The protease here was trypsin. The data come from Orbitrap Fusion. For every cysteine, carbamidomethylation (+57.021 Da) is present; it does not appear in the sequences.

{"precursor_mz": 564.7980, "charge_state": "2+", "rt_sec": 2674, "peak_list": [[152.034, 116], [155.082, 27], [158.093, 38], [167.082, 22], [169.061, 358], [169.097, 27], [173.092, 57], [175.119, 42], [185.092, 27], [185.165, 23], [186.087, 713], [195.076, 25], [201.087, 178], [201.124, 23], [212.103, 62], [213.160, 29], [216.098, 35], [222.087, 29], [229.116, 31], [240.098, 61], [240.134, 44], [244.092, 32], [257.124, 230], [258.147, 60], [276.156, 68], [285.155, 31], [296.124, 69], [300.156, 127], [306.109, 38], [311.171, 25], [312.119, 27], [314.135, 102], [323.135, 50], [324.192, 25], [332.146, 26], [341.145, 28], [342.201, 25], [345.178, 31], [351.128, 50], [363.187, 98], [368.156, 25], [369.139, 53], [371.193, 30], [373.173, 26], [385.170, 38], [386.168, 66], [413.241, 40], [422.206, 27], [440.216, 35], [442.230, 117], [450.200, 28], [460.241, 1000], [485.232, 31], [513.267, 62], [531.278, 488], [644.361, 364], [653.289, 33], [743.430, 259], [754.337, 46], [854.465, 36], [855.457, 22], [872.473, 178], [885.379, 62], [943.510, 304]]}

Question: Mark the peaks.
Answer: 276.156 is y2, 363.187 is y3, 460.241 is y4, 531.278 is y5, 644.361 is y6, 743.430 is y7, 872.473 is y8, 943.510 is y9, 186.087 is b2, 257.124 is b3, 386.168 is b4, 485.232 is b5, 258.147 is y2-H2O, 345.178 is y3-H2O, 442.230 is y4-H2O, 513.267 is y5-H2O, 854.465 is y8-H2O, 169.061 is b2-NH3, 240.098 is b3-NH3, 368.156 is b4-H2O, 369.139 is b4-NH3, 158.093 is a2, 167.082 is internal PS-H2O, 169.097 is internal AP, 173.092 is internal AE-CO, 185.092 is internal PS, 185.165 is internal VI-CO, 201.087 is internal AE, 201.124 is internal EV-CO, 213.160 is internal VI, 229.116 is internal EV, 296.124 is internal PSE-H2O, 300.156 is internal AEV, 314.135 is internal PSE, 324.192 is internal EVI-H2O, 342.201 is internal EVI, 385.170 is internal APSE, 413.241 is internal AEVI

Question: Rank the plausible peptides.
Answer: GQAEVIAPSEK (0.99)

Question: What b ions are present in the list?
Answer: b2, b3, b4 and b5.

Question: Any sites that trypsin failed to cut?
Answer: No missed sites.